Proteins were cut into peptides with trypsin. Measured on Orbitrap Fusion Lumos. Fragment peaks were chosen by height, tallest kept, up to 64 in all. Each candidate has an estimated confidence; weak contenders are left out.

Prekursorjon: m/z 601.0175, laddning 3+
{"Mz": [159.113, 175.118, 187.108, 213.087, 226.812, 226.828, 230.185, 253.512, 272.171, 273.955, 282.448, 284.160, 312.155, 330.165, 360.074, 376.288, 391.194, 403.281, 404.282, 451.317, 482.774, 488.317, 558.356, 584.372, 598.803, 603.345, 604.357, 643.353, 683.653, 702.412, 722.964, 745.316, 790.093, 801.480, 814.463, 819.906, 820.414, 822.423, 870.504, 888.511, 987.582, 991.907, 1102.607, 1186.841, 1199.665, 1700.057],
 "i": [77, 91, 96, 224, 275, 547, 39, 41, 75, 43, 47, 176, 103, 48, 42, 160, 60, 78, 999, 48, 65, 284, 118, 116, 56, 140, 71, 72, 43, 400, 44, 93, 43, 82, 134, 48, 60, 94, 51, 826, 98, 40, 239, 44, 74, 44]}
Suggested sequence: (+304.21)-VPTPN(+0.98)VSVVDLTVR
Match confidence: near certain
Theoretical neutral mass: 1800.0318 Da
Matched intensity: 64%
Bonds covered: 10 of 13
Measured neutral mass: 1800.031 Da
Interpreted peaks:
| m/z | ion |
|---|---|
| 404.282 | b1 |
| 888.511 | y8 |
| 702.412 | y6 |
| 488.317 | y4 |
| 1102.607 | y10 |
| 213.087 | internal PN(+0.98) |
| 376.288 | a1 |
| 603.345 | y5 |
| 814.463 | b5 |
| 584.372 | b3-H2O |
| 312.155 | internal PN(+0.98)V |
| 987.582 | y9 |
| 187.108 | internal VS |
| 175.118 | y1 |
| 801.480 | y7 |
| 159.113 | internal VS-CO |
| 1199.665 | y11 |
| 870.504 | y8-H2O |
| 330.165 | internal DLT |